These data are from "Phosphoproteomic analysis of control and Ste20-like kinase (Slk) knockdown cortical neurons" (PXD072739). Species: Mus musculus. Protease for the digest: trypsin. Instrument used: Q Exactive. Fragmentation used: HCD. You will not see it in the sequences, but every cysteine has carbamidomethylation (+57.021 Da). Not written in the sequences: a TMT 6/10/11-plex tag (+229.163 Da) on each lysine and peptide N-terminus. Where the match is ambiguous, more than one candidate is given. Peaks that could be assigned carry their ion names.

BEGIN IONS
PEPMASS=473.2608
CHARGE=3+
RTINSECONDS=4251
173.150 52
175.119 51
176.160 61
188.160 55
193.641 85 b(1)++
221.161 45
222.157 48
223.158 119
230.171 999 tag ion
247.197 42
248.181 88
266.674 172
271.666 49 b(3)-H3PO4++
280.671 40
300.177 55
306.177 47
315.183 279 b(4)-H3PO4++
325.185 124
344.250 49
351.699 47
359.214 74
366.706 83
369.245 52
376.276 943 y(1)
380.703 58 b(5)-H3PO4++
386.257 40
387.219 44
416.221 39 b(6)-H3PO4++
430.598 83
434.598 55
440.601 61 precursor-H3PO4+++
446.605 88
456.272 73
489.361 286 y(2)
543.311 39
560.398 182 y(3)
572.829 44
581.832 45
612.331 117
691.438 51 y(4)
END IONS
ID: RSS[+79.9663]SMALK
Reliability: possible
Could also be: RSSS[+79.9663]MALK - unlikely; RS[+79.9663]SSMALK - unlikely
Localization is not certain.
Protein match: Prickle-like protein 2 (Prickle2, Q80Y24); Location: 451-458; Organism: Mus musculus